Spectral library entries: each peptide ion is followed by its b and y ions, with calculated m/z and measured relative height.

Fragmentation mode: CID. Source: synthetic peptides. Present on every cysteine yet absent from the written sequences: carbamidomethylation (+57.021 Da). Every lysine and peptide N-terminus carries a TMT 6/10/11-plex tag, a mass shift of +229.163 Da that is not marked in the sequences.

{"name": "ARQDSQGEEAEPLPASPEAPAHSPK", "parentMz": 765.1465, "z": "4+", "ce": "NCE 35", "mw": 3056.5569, "Mz": [1640.808, 1430.671, 1417.764, 1301.628, 1249.674, 1237.106, 1230.591, 1181.080, 1179.592, 1162.642, 1145.561, 1101.549, 1097.035, 1065.589, 1061.516, 1043.536, 996.995, 979.015, 972.506, 948.468, 936.546, 919.793, 915.485, 914.494, 904.952, 894.770, 878.975, 869.434, 867.759, 865.509, 862.419, 833.409, 825.073, 820.908, 814.454, 787.426, 786.731, 768.457, 715.839, 709.385, 700.394, 697.419, 696.027, 660.859, 653.012, 651.318, 625.341, 615.799, 609.998, 586.319, 585.367, 581.825, 560.361, 551.278, 543.305, 486.757, 473.328, 468.777, 458.246, 433.258, 417.229, 384.732, 376.276, 355.868, 350.701, 349.213, 312.854, 301.207], "abundance": [30, 110, 10, 30, 20, 10, 20, 130, 70, 60, 30, 20, 360, 10, 660, 10, 10, 50, 10, 360, 40, 20, 40, 60, 160, 10, 50, 50, 40, 280, 350, 200, 40, 530, 690, 20, 10, 10, 1000, 790, 270, 250, 10, 30, 20, 230, 70, 290, 10, 10, 20, 320, 330, 150, 40, 30, 640, 430, 10, 230, 20, 30, 170, 20, 130, 80, 10, 20], "assignment": ["b13+", "b11+", "y12+", "b10+", "y10+", "y22++", "b9+", "b21++", "y21++", "y9+", "b20++", "b8+", "b19++", "y8+", "b18++", "y18++", "b17++", "y17++", "b7+", "b16++", "y7+", "y24+++", "b6+", "y16++", "b15++", "b24+++", "y15++", "b14++", "y23+++", "y6+", "b23+++", "b22+++", "y22+++", "b13++", "y14++", "b5+", "y21+++", "y5+", "b11++", "y12++", "b4+", "y4+", "y18+++", "y11++", "y17+++", "b10++", "y10++", "b9++", "y16+++", "y15+++", "b3+", "y9++", "y3+", "b8++", "y14+++", "b7++", "y2+", "y7++", "b6++", "y6++", "y10+++", "y5++", "y1+", "y8+++", "b4++", "y4++", "y7+++", "b1+"]}

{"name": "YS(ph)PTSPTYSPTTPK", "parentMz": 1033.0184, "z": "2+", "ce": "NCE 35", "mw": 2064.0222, "Mz": [1672.803, 1592.708, 1505.805, 1491.661, 1408.752, 1390.613, 1307.704, 1293.560, 1220.672, 1206.528, 1123.620, 1022.572, 942.417, 859.509, 845.364, 772.477, 758.332, 753.406, 675.424, 654.356, 574.376, 560.232, 473.328, 393.234, 376.276], "abundance": [20, 20, 1000, 10, 20, 30, 220, 30, 930, 80, 50, 30, 30, 410, 120, 540, 20, 130, 70, 40, 110, 250, 690, 100, 120], "assignment": ["y13+", "b12+", "y12+", "b11+", "y11+", "b10+", "y10+", "b9+", "y9+", "b8+", "y8+", "y7+", "b6+", "y6+", "b5+", "y5+", "b4+", "y12++", "y4+", "y10++", "y3+", "b2+", "y2+", "b1+", "y1+"]}

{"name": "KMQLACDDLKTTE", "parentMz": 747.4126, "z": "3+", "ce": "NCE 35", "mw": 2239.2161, "Mz": [1420.733, 1394.703, 1305.706, 1281.619, 1210.582, 1050.552, 1047.089, 1030.648, 996.565, 959.611, 946.041, 935.525, 846.527, 820.498, 767.412, 718.469, 710.870, 707.414, 653.357, 605.795, 595.843, 587.428, 515.828, 480.309, 423.767, 410.753, 359.738, 294.218], "abundance": [30, 30, 20, 90, 130, 110, 10, 50, 30, 70, 100, 230, 50, 300, 90, 30, 1000, 140, 690, 20, 80, 50, 190, 210, 340, 10, 70, 30], "assignment": ["b8+", "y10+", "b7+", "y9+", "y8+", "y7+", "b12++", "b5+", "b11++", "b4+", "b10++", "y6+", "b3+", "y5+", "b9++", "b2+", "b8++", "y4+", "b7++", "y8++", "b6++", "b1+", "b5++", "b4++", "b3++", "y5++", "b2++", "b1++"]}

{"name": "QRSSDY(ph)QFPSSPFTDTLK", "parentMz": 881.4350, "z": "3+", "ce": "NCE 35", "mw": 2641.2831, "Mz": [1839.877, 1505.662, 1468.788, 1418.630, 1321.578, 1224.667, 1174.509, 1143.038, 1137.635, 1134.015, 1077.473, 1064.988, 1050.603, 1046.451, 1026.949, 977.956, 969.435, 953.551, 920.442, 918.911, 845.377, 806.482, 803.421, 798.927, 796.851, 753.335, 734.898, 709.819, 705.434, 688.394, 661.292, 612.837, 601.362, 590.407, 587.758, 569.321, 525.805, 523.729, 514.330, 489.360, 477.279, 403.745, 402.214, 376.276, 358.229, 344.701], "abundance": [30, 10, 30, 20, 1000, 100, 170, 20, 160, 120, 30, 20, 900, 50, 340, 40, 30, 140, 30, 140, 180, 270, 140, 40, 130, 80, 210, 150, 200, 40, 870, 50, 20, 410, 660, 80, 120, 80, 40, 140, 10, 10, 170, 270, 20, 20], "assignment": ["y13+", "b10+", "y11+", "b9+", "b8+", "y9+", "b7+", "y17++", "y8+", "b17++", "b16++", "y16++", "y7+", "b6+", "b15++", "y14++", "b14++", "y6+", "y13++", "b13++", "b12++", "y5+", "b5+", "y12++", "b11++", "b10++", "y11++", "b9++", "y4+", "b4+", "b8++", "y9++", "b3+", "y3+", "b7++", "y8++", "y7++", "b6++", "b2+", "y2+", "y6++", "y5++", "b5++", "y1+", "b1+", "b4++"]}

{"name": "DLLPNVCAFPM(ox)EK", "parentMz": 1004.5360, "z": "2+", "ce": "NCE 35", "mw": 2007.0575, "Mz": [1663.875, 1632.796, 1550.791, 1503.754, 1437.707, 1356.718, 1340.654, 1259.666, 1226.611, 1127.543, 1112.597, 1041.560, 967.512, 896.475, 881.529, 832.441, 782.461, 775.899, 749.406, 719.357, 668.418, 652.354, 571.365, 505.318, 458.281, 376.276, 345.197], "abundance": [30, 50, 50, 20, 760, 20, 30, 460, 40, 180, 140, 80, 90, 130, 230, 120, 110, 30, 390, 70, 20, 10, 1000, 40, 440, 110, 290], "assignment": ["y12+", "b12+", "y11+", "b11+", "y10+", "b10+", "y9+", "b9+", "y8+", "y7+", "b8+", "b7+", "y6+", "y5+", "b6+", "y12++", "b5+", "y11++", "y4+", "y10++", "b4+", "y3+", "b3+", "y2+", "b2+", "y1+", "b1+"]}

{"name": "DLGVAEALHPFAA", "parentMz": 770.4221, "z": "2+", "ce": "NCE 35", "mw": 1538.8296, "Mz": [1195.647, 1135.631, 1082.563, 998.572, 926.473, 885.488, 855.436, 814.451, 726.393, 690.380, 685.408, 655.356, 616.845, 614.371, 568.319, 542.272, 515.303, 458.281, 405.213, 363.700, 345.197, 308.160], "abundance": [30, 800, 20, 1000, 30, 340, 10, 160, 670, 450, 80, 20, 80, 110, 490, 50, 20, 20, 290, 60, 40, 20], "assignment": ["y12+", "b9+", "y11+", "b8+", "y9+", "b7+", "y8+", "b6+", "y7+", "b11++", "b5+", "y6+", "b10++", "b4+", "b9++", "y5+", "b3+", "b2+", "y4+", "y7++", "b1+", "y3+"]}

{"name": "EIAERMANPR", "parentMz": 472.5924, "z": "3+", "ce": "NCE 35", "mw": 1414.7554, "Mz": [744.393, 672.377, 621.329, 588.292, 572.803, 543.334, 529.282, 515.781, 480.263, 457.252, 437.222, 414.742, 386.215, 372.700, 359.213, 294.650, 272.172, 229.130, 175.119], "abundance": [10, 280, 210, 350, 1000, 280, 260, 120, 20, 850, 60, 260, 120, 580, 270, 10, 130, 20, 100], "assignment": ["y6+", "b4+", "b9++", "y5+", "b8++", "b3+", "y9++", "b7++", "b6++", "y4+", "y7++", "b5++", "y3+", "y6++", "b1+", "y5++", "y2+", "y4++", "y1+"]}

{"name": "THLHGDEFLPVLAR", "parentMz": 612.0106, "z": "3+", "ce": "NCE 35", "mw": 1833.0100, "Mz": [1279.663, 1116.605, 1059.583, 944.556, 890.468, 830.456, 815.514, 794.938, 775.441, 752.407, 738.396, 718.420, 688.862, 683.878, 668.445, 640.335, 627.336, 583.793, 581.361, 558.806, 555.361, 530.295, 510.259, 472.782, 468.277, 458.309, 445.738, 388.224, 359.240, 331.218, 291.184, 278.184, 229.658], "abundance": [30, 310, 80, 180, 20, 50, 260, 30, 30, 30, 90, 90, 60, 40, 280, 440, 180, 530, 490, 40, 1000, 20, 690, 30, 240, 40, 480, 130, 210, 40, 10, 40, 50], "assignment": ["b9+", "y10+", "y9+", "y8+", "b6+", "b13++", "y7+", "b12++", "b5+", "y13++", "b11++", "b4+", "b10++", "y12++", "y6+", "b9++", "y11++", "b8++", "b3+", "y10++", "y5+", "y9++", "b7++", "y8++", "b2+", "y4+", "b6++", "b5++", "y3+", "b1+", "b3++", "y5++", "y4++"]}

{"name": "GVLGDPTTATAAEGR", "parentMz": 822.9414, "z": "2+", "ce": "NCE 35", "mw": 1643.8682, "Mz": [1358.691, 1259.623, 1213.663, 1146.539, 1142.625, 1089.517, 1041.578, 974.490, 970.541, 869.493, 776.390, 768.445, 675.342, 671.393, 573.773, 556.366, 499.344, 386.260, 287.192], "abundance": [20, 70, 10, 60, 10, 10, 30, 1000, 10, 20, 20, 10, 10, 850, 10, 30, 50, 60, 20], "assignment": ["y14+", "y13+", "b11+", "y12+", "b10+", "y11+", "b9+", "y10+", "b8+", "b7+", "y8+", "b6+", "y7+", "b5+", "y12++", "b4+", "b3+", "b2+", "b1+"]}